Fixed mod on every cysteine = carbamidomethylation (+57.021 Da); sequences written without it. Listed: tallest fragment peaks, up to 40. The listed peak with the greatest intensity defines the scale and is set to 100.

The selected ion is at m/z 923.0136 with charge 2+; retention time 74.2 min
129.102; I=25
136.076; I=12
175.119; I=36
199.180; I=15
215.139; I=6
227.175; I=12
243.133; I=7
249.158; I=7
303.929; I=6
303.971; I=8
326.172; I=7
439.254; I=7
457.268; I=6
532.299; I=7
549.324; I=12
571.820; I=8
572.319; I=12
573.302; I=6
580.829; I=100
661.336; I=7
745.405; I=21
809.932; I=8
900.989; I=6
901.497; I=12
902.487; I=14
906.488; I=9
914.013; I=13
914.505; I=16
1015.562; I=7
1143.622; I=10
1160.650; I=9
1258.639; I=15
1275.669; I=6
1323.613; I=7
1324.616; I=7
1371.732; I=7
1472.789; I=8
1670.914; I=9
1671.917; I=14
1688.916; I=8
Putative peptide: LLETIDQLQLEFARR [99%]
PTMs: none
Formula: C82H137N23O25
Precursor mass error: -1.6 ppm
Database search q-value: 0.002
Protein: Alpha-actinin-3 (Actn3, O88990)
Protein positions: 516-530
Species: Mus musculus
Order not fixed by the main ion series: Q7-E11, F12-R14
Identified fragments: y1 (175.119); a2 (199.180); internal TI (215.139); b2 (227.175); internal LE (243.133); b4-H2O (439.254); b4 (457.268); y4-NH3 (532.299); y4 (549.324); y9-H2O^2 (571.820); y9-NH3^2 (572.319); y9^2 (580.829); y5-NH3 (661.336); y12^2 (745.405); y13^2 (809.932); y7-H2O (901.497); y7-NH3 (902.487); prec-H2O^2 (914.013); prec-NH3^2 (914.505); y8-NH3 (1015.562); y9-NH3 (1143.622); y9 (1160.650); y10-NH3 (1258.639); y10 (1275.669); y11-NH3 (1371.732); y12-NH3 (1472.789); b14 (1670.914); b14 iso1 (1671.917)

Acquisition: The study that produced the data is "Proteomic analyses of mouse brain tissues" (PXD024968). Source organism: Mus musculus. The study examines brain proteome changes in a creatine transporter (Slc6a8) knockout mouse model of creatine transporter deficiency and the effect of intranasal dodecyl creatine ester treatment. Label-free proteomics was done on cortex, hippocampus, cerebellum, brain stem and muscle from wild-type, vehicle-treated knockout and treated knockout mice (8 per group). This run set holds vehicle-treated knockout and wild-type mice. Tissue proteins run briefly into an SDS-PAGE gel, single band excised, trypsin digested; label-free shotgun LC-MS/MS on a Q Exactive HF; Mascot search against mouse SwissProt. The sample was digested using trypsin. Recorded with HCD fragmentation (instrument: Q Exactive HF).